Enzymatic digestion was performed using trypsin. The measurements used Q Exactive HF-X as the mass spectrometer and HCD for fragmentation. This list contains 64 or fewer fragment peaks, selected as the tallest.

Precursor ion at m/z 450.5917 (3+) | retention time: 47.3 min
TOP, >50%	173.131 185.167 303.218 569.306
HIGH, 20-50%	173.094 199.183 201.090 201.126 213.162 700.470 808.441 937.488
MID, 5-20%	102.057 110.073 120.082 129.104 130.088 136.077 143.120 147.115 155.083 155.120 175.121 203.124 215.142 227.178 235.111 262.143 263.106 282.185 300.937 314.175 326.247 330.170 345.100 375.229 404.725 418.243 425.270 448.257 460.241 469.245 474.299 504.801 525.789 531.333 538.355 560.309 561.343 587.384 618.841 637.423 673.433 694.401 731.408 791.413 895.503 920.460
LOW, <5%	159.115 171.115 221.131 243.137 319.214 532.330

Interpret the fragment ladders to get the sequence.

Precursor at m/z 450.5917 and 3+, hence neutral mass 1348.753 Da.

Series: y; read from: C-terminus; start: water plus a proton (19.018):
y1 175.121: +156.103 = R
y2 303.218: +128.097 = K
y3 418.243: +115.025 = D
y4 531.333: +113.090 = L/I
y5 694.401: +163.068 = Y
y6 808.441: +114.040 = N
y7 937.488: +129.047 = E
Interval from the last y ion to the full peptide (MH+): 412.27 = an unassigned stretch

Result: [412.27]ENYLDKR, incomplete where a mass is shown. L = Leu or Ile.

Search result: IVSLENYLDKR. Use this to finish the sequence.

IVSL weighs 412.269, for the gap of 412.27.
Total: 1348.735 Da calculated, 1348.753 Da from the precursor.

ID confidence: 0.99
What each peak is: 175.121 = y1; 303.218 = y2; 418.243 = y3; 531.333 = y4; 694.401 = y5; 808.441 = y6; 404.725 = y6^2; 937.488 = y7; 469.245 = y7^2; 525.789 = y8^2; 569.306 = y9^2; 618.841 = y10^2; 213.162 = b2; 791.413 = y6-NH3; 920.460 = y7-NH3; 460.241 = y7-H2O^2; 282.185 = b3-H2O; 185.167 = a2; 173.131 = int. SL-CO; 201.126 = int. SL; 215.142 = int. LE-CO; 243.137 = int. LE; 330.170 = int. SLE; 102.057 = imm(E); 136.077 = imm(Y)
Looks chimeric with: AELLVLDK, 2+, precursor 450.78. Ions: 147.115 = y1; 201.090 = b2; 262.143 = y2; 314.175 = b3; 375.229 = y3; 474.299 = y4; 587.384 = y5; 700.470 = y6